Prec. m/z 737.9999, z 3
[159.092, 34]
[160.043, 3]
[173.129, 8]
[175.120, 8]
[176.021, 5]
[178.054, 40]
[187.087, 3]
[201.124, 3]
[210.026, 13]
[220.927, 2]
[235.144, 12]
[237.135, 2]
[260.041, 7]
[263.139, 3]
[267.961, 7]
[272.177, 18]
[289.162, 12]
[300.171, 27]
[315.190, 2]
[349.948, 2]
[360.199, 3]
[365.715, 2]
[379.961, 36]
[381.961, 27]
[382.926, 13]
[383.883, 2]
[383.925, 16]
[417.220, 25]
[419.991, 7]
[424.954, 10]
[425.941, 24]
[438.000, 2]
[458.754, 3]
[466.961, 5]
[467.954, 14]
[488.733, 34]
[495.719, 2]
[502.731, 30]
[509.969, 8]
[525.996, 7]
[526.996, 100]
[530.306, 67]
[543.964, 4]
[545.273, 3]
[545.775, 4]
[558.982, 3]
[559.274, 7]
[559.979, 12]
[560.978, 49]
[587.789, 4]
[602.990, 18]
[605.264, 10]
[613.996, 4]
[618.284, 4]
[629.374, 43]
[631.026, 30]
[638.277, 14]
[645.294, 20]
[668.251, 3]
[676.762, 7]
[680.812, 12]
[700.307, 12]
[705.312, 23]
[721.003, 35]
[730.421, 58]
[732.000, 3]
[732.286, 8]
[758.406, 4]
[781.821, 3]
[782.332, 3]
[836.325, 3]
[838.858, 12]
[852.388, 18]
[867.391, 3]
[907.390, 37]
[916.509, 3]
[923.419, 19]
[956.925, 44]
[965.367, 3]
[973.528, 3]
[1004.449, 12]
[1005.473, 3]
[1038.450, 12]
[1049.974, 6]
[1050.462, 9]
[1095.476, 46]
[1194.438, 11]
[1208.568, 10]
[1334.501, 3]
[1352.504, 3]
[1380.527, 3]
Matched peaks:
m/z 175.120: y1 +R
m/z 289.162: y2 +N
m/z 360.199: y3 +A
m/z 618.284: y5 +EE
m/z 705.312: y6 +S
m/z 852.388: y7 +F
m/z 923.419: y8 +A
m/z 1038.450: y9 +D
m/z 1095.476: y10 +G
m/z 1208.568: y11 +I
m/z 838.858: y14^2+ +NC[Carbamidomethyl]H[Carbamidomethyl]
m/z 907.390: y15^2+ +H
m/z 605.264: y15^3+
m/z 956.925: y16^2+ +V
m/z 1049.974: y17^2+ +W
m/z 700.307: y17^3+
m/z 300.171: b2 +IW
m/z 1004.449: b7
m/z 502.731: b7^2+
m/z 559.274: b8^2+ +I
m/z 587.789: b9^2+ +G
m/z 645.294: b10^2+ +D
m/z 680.812: b11^2+ +A
m/z 272.177: a2
m/z 732.000: prec-H2O^3+
m/z 159.092: immonium W
First choice: IWVHNC[Carbamidomethyl]H[Carbamidomethyl]IGDAFSEEANR [outside chance, 25%] / IWVH[Carbamidomethyl]NC[Carbamidomethyl]HIGDAFSEEANR [outside chance, 10%]

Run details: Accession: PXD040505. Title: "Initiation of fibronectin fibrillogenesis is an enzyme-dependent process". Taxonomy: Homo sapiens. The proteins were cleaved with trypsin. The technique used to fragment the peptides was HCD.